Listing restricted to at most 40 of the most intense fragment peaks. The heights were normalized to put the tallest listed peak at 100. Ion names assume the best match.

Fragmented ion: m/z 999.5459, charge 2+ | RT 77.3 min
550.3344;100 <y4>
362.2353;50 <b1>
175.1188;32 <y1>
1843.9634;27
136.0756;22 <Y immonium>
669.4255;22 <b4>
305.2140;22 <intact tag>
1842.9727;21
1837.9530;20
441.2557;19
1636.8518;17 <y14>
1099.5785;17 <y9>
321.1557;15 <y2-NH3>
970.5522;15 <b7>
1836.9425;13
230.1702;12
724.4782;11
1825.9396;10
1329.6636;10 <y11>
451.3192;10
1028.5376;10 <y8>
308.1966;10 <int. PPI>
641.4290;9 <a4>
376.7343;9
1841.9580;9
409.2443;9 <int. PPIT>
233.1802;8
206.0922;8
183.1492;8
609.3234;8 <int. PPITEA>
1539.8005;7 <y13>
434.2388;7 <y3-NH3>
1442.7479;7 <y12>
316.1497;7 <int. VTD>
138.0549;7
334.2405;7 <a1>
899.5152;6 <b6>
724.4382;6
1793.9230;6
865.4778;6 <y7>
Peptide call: (+304.21)-GPPITEAYVTDVLYR
Confidence: firm
Chemical formula: C86[13C]7H145N19[15N]2O27
Precursor error: -1.1 ppm
Intensity explained: 67%
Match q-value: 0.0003
From protein: Serine/threonine-protein kinase SMG1 (Smg1, A0A8I6GK52)

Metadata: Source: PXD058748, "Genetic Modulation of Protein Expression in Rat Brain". The sample under study is from Rattus norvegicus. Recorded for this sample: material: whole brain. Protease used: trypsin. Instrument and fragmentation method: Orbitrap Fusion, HCD.